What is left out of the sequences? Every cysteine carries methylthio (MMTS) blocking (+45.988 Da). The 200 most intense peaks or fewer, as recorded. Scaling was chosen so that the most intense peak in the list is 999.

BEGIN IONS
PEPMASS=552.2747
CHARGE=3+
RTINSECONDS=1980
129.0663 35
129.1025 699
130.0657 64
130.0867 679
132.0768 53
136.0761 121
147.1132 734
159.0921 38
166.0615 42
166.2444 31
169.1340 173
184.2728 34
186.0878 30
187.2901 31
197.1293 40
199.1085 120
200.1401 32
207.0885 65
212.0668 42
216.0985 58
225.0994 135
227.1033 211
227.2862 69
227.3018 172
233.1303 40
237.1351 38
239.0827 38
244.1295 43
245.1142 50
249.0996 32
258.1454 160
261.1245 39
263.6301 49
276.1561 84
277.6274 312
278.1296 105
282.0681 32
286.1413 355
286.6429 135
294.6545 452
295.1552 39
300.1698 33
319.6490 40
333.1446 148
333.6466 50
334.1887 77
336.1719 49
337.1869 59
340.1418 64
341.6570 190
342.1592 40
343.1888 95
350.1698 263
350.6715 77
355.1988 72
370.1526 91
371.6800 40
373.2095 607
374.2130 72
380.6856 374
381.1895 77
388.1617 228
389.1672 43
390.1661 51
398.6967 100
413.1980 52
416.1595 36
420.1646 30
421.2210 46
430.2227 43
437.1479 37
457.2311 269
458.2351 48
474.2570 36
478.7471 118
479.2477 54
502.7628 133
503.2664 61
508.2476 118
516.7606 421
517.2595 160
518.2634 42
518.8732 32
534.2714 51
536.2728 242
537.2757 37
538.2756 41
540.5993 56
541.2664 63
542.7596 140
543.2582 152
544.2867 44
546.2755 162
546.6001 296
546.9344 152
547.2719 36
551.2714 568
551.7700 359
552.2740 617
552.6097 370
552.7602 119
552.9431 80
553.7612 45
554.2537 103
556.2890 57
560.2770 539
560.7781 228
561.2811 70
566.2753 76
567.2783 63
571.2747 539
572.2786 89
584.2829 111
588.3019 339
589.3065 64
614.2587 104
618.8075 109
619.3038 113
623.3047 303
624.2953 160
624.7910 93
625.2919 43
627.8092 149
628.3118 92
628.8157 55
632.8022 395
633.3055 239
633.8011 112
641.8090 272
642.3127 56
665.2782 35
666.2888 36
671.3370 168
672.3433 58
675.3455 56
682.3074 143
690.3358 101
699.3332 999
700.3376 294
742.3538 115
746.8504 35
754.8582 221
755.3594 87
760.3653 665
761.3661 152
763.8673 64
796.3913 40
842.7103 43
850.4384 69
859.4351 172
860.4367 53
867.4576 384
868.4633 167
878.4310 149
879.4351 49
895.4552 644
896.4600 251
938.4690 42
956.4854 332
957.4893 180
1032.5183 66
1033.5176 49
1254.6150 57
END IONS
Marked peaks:
y1	147.1132
y2	276.1561
y3	373.2095
y4	536.2728
y5	623.3047
y6	760.3653
y6++	380.6856
y7	859.4351
y7++	430.2227
y8	956.4854
y8++	478.7471
b2	343.1888
b3	457.2311
b4	571.2747
b4++	286.1413
b5	699.3332
b5++	350.1698
b6	796.3913
b6++	398.6967
b7	895.4552
b8	1032.5183
b8++	516.7606
b9++	560.2770
b10++	641.8090
b11++	690.3358
b12++	754.8582
y1-H2O	129.1025
y1-NH3	130.0867
y2-H2O	258.1454
y3-H2O	355.1988
y4-H2O	518.2634
y6-H2O	742.3538
y6-H2O++	371.6800
y8-H2O	938.4690
b4-NH3	554.2537
b4-NH3++	277.6274
b5-NH3	682.3074
b5-NH3++	341.6570
b7-NH3	878.4310
b8-NH3++	508.2476
b10-H2O++	632.8022
a5	671.3370
a7	867.4576
precursor-H2O+++	546.2755
precursor-NH3+++	546.6001
precursor+++	552.2740
int. PV-CO	169.1340
int. PV	197.1293
int. PE-CO	199.1085
int. HS-H2O	207.0885
int. HS	225.0994
int. PE	227.1033
int. YP-CO	233.1303
int. VH	237.1351
int. YP	261.1245
int. PVH	334.1887
int. HSY-H2O	370.1526
int. HSY	388.1617
int. YPE	390.1661
int. PVHS	421.2210
int. PVHSY	584.2829
imm. Y	136.0761
imm. W	159.0921
b4-NH3++ isotope	278.1296
b4++ isotope	286.6429
b5-NH3++ isotope	342.1592
b5++ isotope	350.6715
y3 isotope	374.2130
y6++ isotope	381.1895
int. HSY isotope	389.1672
b3 isotope	458.2351
y8++ isotope	479.2477
b8++ isotope	517.2595
y4 isotope	537.2757
precursor-NH3+++ isotope	546.9344
precursor-NH3+++ 2nd isotope	547.2719
precursor+++ isotope	552.6097
precursor+++ 2nd isotope	552.9431
b9++ isotope	560.7781
b9++ 2nd isotope	561.2811
b4 isotope	572.2786
b10-H2O++ isotope	633.3055
b10-H2O++ 2nd isotope	633.8011
b10++ isotope	642.3127
a5 isotope	672.3433
b5 isotope	700.3376
b12++ isotope	755.3594
y6 isotope	761.3661
y7 isotope	860.4367
a7 isotope	868.4633
b7-NH3 isotope	879.4351
b7 isotope	896.4600
y8 isotope	957.4893
b8 isotope	1033.5176
Suggested sequence: RWNNQPVHSYPEK
How sure: very high
Alternatives: n/a
Elemental formula: C74H107N23O21
Intensity explained: 76%
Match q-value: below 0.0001
Precursor neutral mass: 1653.802 Da

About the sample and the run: Taxon: Arabidopsis thaliana. The sample: strain: Col-0; material: seedlings, 7-day-old; extract: streptavidin pull-down of biotinylated proteins, on-bead trypsin digest. Cleaved with trypsin. Setup: Orbitrap Exploris 480, HCD.